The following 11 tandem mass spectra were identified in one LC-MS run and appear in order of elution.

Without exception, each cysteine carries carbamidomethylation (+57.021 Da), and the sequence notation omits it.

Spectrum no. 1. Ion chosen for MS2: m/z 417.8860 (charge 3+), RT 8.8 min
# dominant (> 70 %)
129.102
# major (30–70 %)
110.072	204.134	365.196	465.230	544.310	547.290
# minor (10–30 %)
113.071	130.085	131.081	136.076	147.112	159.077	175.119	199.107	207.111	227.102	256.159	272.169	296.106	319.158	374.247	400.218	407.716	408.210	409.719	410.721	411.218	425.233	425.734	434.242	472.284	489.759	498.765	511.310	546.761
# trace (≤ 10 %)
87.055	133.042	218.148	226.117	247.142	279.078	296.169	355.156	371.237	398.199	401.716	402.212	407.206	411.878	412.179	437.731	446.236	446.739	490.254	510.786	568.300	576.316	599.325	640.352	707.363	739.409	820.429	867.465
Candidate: GTPEQVEHAKR
Match confidence: very strong, 99%
Alternatives: none
Modified residues: none | Calculated monoisotopic mass: 1250.6367 Da | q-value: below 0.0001
Peak labels: y1 +R = 175.119, y3 +AK = 374.247, y4 +H = 511.310, y4^2+ = 256.159, y5 +E = 640.352, y7^2+ +QV = 434.242, y8^2+ +E = 498.765, y9^2+ +P = 547.290, y9^3+ = 365.196, b2 +GT = 159.077, y7-17^2+ = 425.734, y8-18^2+ = 489.759, y8-17^2+ = 490.254, a2 = 131.081, p-18^3+ = 411.878, Imm-H = 110.072

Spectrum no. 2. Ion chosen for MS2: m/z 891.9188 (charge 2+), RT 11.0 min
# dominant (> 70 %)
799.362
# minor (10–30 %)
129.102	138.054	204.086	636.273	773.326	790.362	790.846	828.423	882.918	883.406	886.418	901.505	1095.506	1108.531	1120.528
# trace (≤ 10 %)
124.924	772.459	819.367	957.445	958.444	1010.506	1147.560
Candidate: GKPEGGHYALHTCNNK
Match confidence: strong, 90%
Alternatives: none
Modified residues: only the fixed ones | Calculated monoisotopic mass: 1781.8268 Da | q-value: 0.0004 | From protein: Fascin-like domain-containing protein (100120455, A0A7M7G902)
Peak labels: y5 = 636.273, y6 +H = 773.326, y7 +L = 886.418, y8 +A = 957.445, y9 +Y = 1120.528, y14^2+ = 799.362, b10 = 1010.506, b11 +H = 1147.560, y1-18 = 129.102, y14-18^2+ = 790.362, y14-17^2+ = 790.846, p-18^2+ = 882.918, p-17^2+ = 883.406, y8 M+1 = 958.444

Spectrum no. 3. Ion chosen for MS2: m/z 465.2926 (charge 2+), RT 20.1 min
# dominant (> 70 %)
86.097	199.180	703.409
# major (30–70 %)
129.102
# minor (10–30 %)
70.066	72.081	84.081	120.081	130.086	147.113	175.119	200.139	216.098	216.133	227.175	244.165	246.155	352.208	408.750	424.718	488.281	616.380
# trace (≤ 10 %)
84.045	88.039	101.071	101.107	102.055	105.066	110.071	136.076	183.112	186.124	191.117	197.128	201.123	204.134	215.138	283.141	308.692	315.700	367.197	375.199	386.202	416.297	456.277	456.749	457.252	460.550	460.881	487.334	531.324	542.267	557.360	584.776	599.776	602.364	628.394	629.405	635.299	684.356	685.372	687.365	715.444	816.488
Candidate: IISKLEAR
Match confidence: very strong, 99%
Alternatives: none
Modified residues: none | Calculated monoisotopic mass: 928.5706 Da | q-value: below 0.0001 | From protein: Paramyosin (100114679, A0A7M7H8N9)
Peak labels: y1 +R = 175.119, y2 +A = 246.155, y3 +E = 375.199, y4 +L = 488.281, y5 +K = 616.380, y5^2+ = 308.692, y6 +S = 703.409, y6^2+ = 352.208, y7 +I = 816.488, y7^2+ = 408.750, b2 +II = 227.175, a2 = 199.180, int. IS-18 = 183.112, int. IS = 201.123, int. SK = 216.133, Imm-E-18 = 84.045, Imm-K-17 = 84.081, Imm-L/I = 86.097, Imm-K = 101.107, Imm-E = 102.055

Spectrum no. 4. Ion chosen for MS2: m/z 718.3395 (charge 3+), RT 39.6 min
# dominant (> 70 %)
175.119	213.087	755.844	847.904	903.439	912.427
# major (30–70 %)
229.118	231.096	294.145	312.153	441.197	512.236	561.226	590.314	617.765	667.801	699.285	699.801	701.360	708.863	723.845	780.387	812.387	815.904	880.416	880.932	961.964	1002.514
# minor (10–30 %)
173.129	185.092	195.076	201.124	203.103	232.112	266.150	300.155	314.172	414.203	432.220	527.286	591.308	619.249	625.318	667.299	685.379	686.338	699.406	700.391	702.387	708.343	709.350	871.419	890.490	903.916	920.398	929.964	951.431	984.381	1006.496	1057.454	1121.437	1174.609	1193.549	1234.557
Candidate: ETVEALIYLHNNHCM(ox)HR
Match confidence: very strong, 99%
Alternatives: none
Modified residues: oxidation on M15 | Calculated monoisotopic mass: 2151.9942 Da | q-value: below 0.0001
Peak labels: y1 +R = 175.119, y4 +CM(ox)H = 619.249, y7 +NNH = 984.381, y8 +H = 1121.437, y8^2+ = 561.226, y9^2+ +L = 617.765, y11^2+ +IY = 755.844, y12^2+ +L = 812.387, y14^2+ +EA = 912.427, y15^2+ +V = 961.964, b2 +ET = 231.096, b14^2+ = 847.904, y8-64 = 1057.454, y11-64^2+ = 723.845, y12-64^2+ = 780.387, y14-17^2+ = 903.916, y15-64^2+ = 929.964, b2-18 = 213.087, b3-18 = 312.153, b4-18 = 441.197, b5-18 = 512.236, b6-18 = 625.318, a2 = 203.103, int. TV-28 = 173.129, int. TV = 201.124, int. VE = 229.118, int. VEA = 300.155, int. EAL = 314.172

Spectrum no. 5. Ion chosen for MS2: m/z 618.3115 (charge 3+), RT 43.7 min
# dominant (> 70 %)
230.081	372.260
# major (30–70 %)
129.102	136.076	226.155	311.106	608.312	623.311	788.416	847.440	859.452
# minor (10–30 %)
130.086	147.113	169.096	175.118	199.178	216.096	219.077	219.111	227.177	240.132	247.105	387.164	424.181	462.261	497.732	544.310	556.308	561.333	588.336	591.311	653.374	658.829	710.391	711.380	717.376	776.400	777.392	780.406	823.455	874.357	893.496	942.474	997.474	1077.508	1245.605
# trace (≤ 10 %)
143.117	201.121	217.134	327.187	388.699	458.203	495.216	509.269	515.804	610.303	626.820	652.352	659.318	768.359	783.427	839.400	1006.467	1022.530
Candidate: YM(ox)ILAPAAM(ox)AAETDPKK
Match confidence: very strong, 99%
Alternatives: none
Modified residues: oxidation on M2 and oxidation on M9 | Calculated monoisotopic mass: 1851.9111 Da | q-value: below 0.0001
Peak labels: y1 +K = 147.113, y3 +PK = 372.260, y5 +TD = 588.336, y6 +E = 717.376, y7 +A = 788.416, y8 +A = 859.452, y12 = 1245.605, y12^2+ = 623.311, y13^2+ +A = 658.829, b2 +YM(ox) = 311.106, b5 +ILA = 608.312, b7 +PA = 776.400, b8 +A = 847.440, y1-18 = 129.102, y1-17 = 130.086, y12-64^2+ = 591.311, b2-64 = 247.105, b5-64 = 544.310, int. AP = 169.096, int. IL-28 = 199.178, int. AM(ox) = 219.077, int. PK = 226.155, int. IL = 227.177, int. PAAM(ox)A = 458.203, Imm-Y = 136.076

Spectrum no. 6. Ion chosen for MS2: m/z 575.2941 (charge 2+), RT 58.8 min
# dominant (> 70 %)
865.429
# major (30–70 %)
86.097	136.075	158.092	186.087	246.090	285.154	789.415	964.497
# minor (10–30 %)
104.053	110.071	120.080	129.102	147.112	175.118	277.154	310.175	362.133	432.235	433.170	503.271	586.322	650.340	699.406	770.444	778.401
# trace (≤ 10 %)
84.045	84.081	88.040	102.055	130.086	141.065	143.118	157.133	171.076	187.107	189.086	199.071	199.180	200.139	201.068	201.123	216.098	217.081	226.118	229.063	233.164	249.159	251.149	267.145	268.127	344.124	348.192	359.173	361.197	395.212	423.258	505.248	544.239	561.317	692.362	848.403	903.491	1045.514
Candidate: NAVSQFAAWR
Match confidence: very strong, 99%
Alternatives: none
Modified residues: none | Calculated monoisotopic mass: 1148.5727 Da | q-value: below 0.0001
Peak labels: y1 +R = 175.118, y2 +W = 361.197, y3 +A = 432.235, y4 +A = 503.271, y5 +F = 650.340, y6 +Q = 778.401, y7 +S = 865.429, y8 +V = 964.497, b2 +NA = 186.087, b3 +V = 285.154, y7-17 = 848.403, b3-18 = 267.145, b3-17 = 268.127, a2 = 158.092, Imm-Q-17 = 84.045, Imm-F = 120.080
Likely co-fragmented peptide: ESYAIYIYK (2+), giving y1 = 147.112, b2 = 217.081, y2 = 310.175, y3 = 423.258, y4 = 586.322, y5 = 699.406, y6 = 770.444

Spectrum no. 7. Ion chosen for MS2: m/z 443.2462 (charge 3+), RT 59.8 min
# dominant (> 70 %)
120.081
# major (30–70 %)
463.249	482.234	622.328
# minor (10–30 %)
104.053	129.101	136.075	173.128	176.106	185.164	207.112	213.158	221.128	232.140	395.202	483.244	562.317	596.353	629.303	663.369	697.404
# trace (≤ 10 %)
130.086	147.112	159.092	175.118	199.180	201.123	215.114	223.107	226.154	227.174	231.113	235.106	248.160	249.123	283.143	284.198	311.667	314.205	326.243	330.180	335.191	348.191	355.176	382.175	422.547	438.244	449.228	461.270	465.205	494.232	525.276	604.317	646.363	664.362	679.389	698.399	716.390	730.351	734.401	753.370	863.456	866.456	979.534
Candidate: VIAYFATVGASTK
Match confidence: very strong, 99%
Alternatives: none
Modified residues: none | Calculated monoisotopic mass: 1326.7184 Da | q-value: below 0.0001
Peak labels: y1 +K = 147.112, y2 +T = 248.160, y3 +S = 335.191, y5 +GA = 463.249, y6 +V = 562.317, y7 +T = 663.369, y8 +A = 734.401, b2 +VI = 213.158, b3 +A = 284.198, y1-18 = 129.101, y1-17 = 130.086, y3-18^2+ = 159.092, y8-18 = 716.390, y9-18 = 863.456, a2 = 185.164, p^2+ = 664.362, int. IAY = 348.191, int. AYF = 382.175, Imm-F = 120.081, Imm-Y = 136.075
Likely co-fragmented peptide: KPWALTFSYGR (3+), giving y1 = 175.118, b2 = 226.154, y2 = 232.140, y3 = 395.202, y4 = 482.234, b5 = 596.353, y5 = 629.303, b6 = 697.404, y6 = 730.351

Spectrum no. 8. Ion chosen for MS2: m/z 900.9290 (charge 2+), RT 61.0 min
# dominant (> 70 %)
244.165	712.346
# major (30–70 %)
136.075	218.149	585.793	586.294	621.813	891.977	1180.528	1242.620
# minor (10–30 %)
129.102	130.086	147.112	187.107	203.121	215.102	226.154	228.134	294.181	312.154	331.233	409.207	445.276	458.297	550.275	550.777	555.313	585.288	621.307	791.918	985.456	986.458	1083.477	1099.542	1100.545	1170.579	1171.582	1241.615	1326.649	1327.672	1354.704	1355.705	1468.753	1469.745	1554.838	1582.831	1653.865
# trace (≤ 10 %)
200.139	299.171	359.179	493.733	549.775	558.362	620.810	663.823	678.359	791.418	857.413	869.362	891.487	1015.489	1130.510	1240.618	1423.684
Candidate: DVYPPVDAGNSMPVDPK
Match confidence: very strong, 99%
Alternatives: none
Modified residues: none | Calculated monoisotopic mass: 1799.8400 Da | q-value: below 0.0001 | From protein: RRM domain-containing protein (A0A7M7QUH8)
Peak labels: y1 +K = 147.112, y2 +P = 244.165, y5 +PVD = 555.313, y10 = 1015.489, y11 +D = 1130.510, y13^2+ +PV = 663.823, y14 +P = 1423.684, y14^2+ = 712.346, b2 +DV = 215.102, y1-18 = 129.102, y1-17 = 130.086, y2-18 = 226.154, a2 = 187.107, int. PPV = 294.181, int. PVD = 312.154, int. PPVD = 409.207, Imm-Y = 136.075

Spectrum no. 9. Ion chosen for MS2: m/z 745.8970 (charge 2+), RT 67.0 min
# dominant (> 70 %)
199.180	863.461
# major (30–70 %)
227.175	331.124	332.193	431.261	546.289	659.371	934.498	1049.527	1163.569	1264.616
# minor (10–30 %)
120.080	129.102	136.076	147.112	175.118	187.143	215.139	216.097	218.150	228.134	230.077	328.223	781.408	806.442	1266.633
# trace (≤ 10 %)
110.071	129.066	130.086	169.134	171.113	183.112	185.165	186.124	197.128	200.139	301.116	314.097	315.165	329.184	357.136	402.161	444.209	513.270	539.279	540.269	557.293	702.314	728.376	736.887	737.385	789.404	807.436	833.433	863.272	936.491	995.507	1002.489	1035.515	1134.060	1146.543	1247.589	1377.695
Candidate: ILTNDAGFLDVNAK
Match confidence: very strong, 99%
Alternatives: none
Modified residues: none | Calculated monoisotopic mass: 1489.7777 Da | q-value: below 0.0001 | From protein: Sulfide:quinone oxidoreductase, mitochondrial (A0A7M7G480)
Peak labels: y1 +K = 147.112, y2 +A = 218.150, y3 +N = 332.193, y4 +V = 431.261, y5 +D = 546.289, y6 +L = 659.371, y7 +F = 806.442, y8 +G = 863.461, y9 +A = 934.498, y10 +D = 1049.527, y11 +N = 1163.569, y12 +T = 1264.616, y13 +L = 1377.695, b2 +IL = 227.175, b3 +T = 328.223, b5 +ND = 557.293, y1-18 = 129.102, y1-17 = 130.086, y2-18 = 200.139, y3-17 = 315.165, y11-17 = 1146.543, y12-17 = 1247.589, b5-18 = 539.279, b5-17 = 540.269, a2 = 199.180, p-18^2+ = 736.887, p-17^2+ = 737.385, int. AG = 129.066, int. LT-28 = 187.143, int. LT-18 = 197.128, int. LT = 215.139, int. TN = 216.097, int. ND = 230.077, int. NDA = 301.116, int. LTN = 329.184, int. TND = 331.124, int. TNDA = 402.161, int. LTND = 444.209, Imm-F = 120.080

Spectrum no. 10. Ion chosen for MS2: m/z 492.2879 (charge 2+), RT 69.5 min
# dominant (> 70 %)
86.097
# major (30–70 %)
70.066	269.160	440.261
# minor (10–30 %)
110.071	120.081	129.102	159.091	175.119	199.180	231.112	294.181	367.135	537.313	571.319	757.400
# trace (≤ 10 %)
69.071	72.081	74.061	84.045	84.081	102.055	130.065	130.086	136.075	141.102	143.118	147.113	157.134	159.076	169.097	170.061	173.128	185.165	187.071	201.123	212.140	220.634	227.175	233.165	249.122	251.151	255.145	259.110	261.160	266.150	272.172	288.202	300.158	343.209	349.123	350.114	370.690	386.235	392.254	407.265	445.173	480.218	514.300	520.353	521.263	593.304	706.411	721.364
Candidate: LLWGPELR
Match confidence: very strong, 99%
Alternatives: none
Modified residues: none | Calculated monoisotopic mass: 982.5600 Da | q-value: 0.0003
Peak labels: y1 +R = 175.119, y2 +L = 288.202, y4 +PE = 514.300, y5 +G = 571.319, y6 +W = 757.400, b2 +LL = 227.175, y6-17^2+ = 370.690, a2 = 199.180, Imm-P = 70.066, Imm-E-18 = 84.045, Imm-L/I = 86.097, Imm-E = 102.055, Imm-W = 159.091

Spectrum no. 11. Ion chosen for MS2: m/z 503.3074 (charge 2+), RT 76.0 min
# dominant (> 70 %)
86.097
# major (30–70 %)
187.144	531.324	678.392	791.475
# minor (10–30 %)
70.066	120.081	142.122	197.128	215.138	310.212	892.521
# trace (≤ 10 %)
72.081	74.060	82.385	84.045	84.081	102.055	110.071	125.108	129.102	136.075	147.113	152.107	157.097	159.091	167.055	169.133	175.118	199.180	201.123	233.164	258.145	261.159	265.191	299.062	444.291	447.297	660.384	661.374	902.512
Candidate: ITLFSGLVR
Match confidence: very strong, 99%
Alternatives: none
Modified residues: none | Calculated monoisotopic mass: 1004.6019 Da | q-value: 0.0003 | From protein: Serpin domain-containing protein (A0A7M7H6J8)
Peak labels: y1 +R = 175.118, y4 +GLV = 444.291, y5 +S = 531.324, y6 +F = 678.392, y7 +L = 791.475, y8 +T = 892.521, b2 +IT = 215.138, y6-18 = 660.384, b2-18 = 197.128, b3-18 = 310.212, a2 = 187.144, int. LF-28 = 233.164, int. SGL = 258.145, int. LF = 261.159, Imm-V = 72.081, Imm-T = 74.060, Imm-L/I = 86.097, Imm-F = 120.081

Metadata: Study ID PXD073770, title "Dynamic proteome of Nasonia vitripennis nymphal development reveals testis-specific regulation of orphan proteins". Biological source: Nasonia vitripennis. The peptides result from digestion with trypsin. Analysis was carried out on Q Exactive HF.